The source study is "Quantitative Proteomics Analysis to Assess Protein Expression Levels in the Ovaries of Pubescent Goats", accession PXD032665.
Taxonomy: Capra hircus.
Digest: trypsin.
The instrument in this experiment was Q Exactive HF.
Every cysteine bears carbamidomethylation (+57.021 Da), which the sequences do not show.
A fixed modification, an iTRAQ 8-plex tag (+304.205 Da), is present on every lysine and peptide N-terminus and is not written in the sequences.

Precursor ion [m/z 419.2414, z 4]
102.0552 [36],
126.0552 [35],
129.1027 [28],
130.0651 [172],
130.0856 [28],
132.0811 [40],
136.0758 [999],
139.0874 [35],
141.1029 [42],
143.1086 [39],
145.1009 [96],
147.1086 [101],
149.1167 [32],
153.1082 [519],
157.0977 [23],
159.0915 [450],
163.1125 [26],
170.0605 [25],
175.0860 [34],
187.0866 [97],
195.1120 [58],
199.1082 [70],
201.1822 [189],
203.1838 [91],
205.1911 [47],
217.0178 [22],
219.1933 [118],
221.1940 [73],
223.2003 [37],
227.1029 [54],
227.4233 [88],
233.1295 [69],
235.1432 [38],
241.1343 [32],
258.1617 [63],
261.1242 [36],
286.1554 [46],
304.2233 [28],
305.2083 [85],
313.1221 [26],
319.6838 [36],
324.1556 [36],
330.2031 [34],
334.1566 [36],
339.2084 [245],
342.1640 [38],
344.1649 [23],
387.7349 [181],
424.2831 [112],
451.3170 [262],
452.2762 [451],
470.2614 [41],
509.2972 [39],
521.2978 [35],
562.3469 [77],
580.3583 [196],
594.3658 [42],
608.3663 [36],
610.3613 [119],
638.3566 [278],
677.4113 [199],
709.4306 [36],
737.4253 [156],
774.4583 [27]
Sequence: FWVYPPEK
Conf.: 0.99
Not ruled out: nothing close
Mods: only the fixed ones | Chemical formula: C69[13C]14H120N16[15N]2O18 | Explained intensity: 62% | Backbone bonds with an ion: 7 of 7 | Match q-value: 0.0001 | Order not fixed by the main ion series: none
Assignments: 102.0552 -> Imm-E, 136.0758 -> Imm-Y, 159.0915 -> Imm-W, 195.1120 -> int. PP, 199.1082 -> int. PE-CO, 227.1029 -> int. PE, 233.1295 -> int. YP-CO, 261.1242 -> int. YP, 286.1554 -> int. WV, 324.1556 -> int. PPE, 330.2031 -> y(3)-H2O²⁺, 339.2084 -> y(3)²⁺, 387.7349 -> y(4)²⁺, 424.2831 -> a(1), 451.3170 -> y(1), 452.2762 -> b(1), 562.3469 -> y(2)-H2O, 580.3583 -> y(2), 610.3613 -> a(2), 638.3566 -> b(2), 677.4113 -> y(3), 709.4306 -> a(3), 737.4253 -> b(3), 774.4583 -> y(4)